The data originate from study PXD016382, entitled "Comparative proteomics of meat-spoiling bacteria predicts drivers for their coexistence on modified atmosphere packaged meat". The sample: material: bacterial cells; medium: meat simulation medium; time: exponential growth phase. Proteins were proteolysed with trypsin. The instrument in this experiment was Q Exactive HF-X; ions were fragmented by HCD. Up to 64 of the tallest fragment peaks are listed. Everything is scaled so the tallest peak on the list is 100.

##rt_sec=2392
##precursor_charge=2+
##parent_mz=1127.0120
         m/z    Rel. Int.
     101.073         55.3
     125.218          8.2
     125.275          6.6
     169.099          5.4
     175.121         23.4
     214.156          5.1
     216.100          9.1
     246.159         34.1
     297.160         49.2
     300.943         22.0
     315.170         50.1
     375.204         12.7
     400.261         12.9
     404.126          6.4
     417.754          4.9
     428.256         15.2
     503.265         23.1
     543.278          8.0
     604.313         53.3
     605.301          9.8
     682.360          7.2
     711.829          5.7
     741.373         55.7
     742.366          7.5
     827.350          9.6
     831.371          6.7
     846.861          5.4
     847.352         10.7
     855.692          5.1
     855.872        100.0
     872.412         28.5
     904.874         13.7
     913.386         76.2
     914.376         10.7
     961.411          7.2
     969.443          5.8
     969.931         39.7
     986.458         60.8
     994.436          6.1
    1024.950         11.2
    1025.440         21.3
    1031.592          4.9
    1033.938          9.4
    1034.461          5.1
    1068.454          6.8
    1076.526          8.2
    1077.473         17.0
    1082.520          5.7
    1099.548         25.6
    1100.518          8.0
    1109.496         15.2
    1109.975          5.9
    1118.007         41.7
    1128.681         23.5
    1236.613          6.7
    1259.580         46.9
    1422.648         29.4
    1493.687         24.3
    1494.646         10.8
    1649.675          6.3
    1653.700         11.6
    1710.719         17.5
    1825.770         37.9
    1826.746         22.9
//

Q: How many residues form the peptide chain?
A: It has 19 residues.

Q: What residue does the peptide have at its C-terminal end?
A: R, arginine.

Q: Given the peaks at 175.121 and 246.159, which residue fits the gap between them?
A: For a gap of 71.038, the match is alanine (A), with residue mass 71.037.

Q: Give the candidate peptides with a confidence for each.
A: VSQIN[Deamidated]GC[Carbamidomethyl]AYC[Carbamidomethyl]INMHTQEAR (confidence 99%)

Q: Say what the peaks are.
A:
immonium Q 101.073
b2-H2O 169.099
y1 175.121
internal SQ 216.100
y2 246.159
b3-H2O 297.160
b3 315.170
y3 375.204
a4 400.261
internal N[Deamidated]GC[Carbamidomethyl]A 404.126
b4 428.256
y4 503.265
b5 543.278
y5 604.313
y11(2+) 711.829
y6 741.373
y13(2+) 827.350
b8 831.371
y14-H2O(2+) 846.861
y14-NH3(2+) 847.352
y14(2+) 855.872
y7 872.412
y15-NH3(2+) 904.874
y15(2+) 913.386
y16-NH3(2+) 961.411
y8-NH3 969.443
y16(2+) 969.931
y8 986.458
b9 994.436
y17-H2O(2+) 1024.950
y17-NH3(2+) 1025.440
y18-H2O(2+) 1068.454
y18(2+) 1077.473
y9-NH3 1082.520
y9 1099.548
precursor-H2O(2+) 1118.007
y10 1259.580
y11 1422.648
y12 1493.687
b13-H2O 1494.646
y13 1653.700
y14 1710.719
y15 1825.770

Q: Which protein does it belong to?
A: Carboxymuconolactone decarboxylase family protein (RAK27_09100, A0AAW9JTF1, Carnobacterium maltaromaticum), residues 43 to 61.

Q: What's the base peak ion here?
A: The peak at m/z 855.872 is assigned to y14(2+), which represents the last 14 residues (GCAYCINMHTQEAR), charge 2+.